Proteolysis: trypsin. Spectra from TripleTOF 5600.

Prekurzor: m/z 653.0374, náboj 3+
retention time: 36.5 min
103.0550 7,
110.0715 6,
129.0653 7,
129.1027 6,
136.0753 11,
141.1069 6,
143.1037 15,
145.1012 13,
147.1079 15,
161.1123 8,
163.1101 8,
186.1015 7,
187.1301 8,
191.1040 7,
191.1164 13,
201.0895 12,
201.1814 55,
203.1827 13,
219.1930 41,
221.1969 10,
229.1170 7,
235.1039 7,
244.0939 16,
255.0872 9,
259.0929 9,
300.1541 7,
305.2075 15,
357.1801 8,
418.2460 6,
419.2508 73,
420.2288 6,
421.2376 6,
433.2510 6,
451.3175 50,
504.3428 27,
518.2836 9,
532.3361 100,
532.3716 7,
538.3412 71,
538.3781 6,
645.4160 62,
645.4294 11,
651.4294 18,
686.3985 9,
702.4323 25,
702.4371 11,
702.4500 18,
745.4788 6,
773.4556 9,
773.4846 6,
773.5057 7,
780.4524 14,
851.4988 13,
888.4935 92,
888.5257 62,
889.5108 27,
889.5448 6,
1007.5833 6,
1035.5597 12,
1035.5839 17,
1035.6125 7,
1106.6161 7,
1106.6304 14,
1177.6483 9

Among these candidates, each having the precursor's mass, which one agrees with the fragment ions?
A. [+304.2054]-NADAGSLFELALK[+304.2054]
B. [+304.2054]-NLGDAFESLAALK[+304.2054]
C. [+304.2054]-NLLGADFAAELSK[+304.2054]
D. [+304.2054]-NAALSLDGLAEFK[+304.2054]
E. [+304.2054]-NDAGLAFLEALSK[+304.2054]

Candidate C. How many b and y ions does each candidate match? 2 for A, 3 for B, 13 for C, 2 for D and 6 for E.

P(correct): 0.99
Fragment matches:
mz,ion
451.3175,y1
538.3412,y2
651.4294,y3
851.4988,y5
419.2508,b1
532.3361,b2
645.4294,b3
702.4500,b4
773.4846,b5
888.4935,b6
1035.5839,b7
1106.6161,b8
1177.6483,b9
504.3428,a2
1007.5833,a7
129.0653,internal GA
244.0939,internal GAD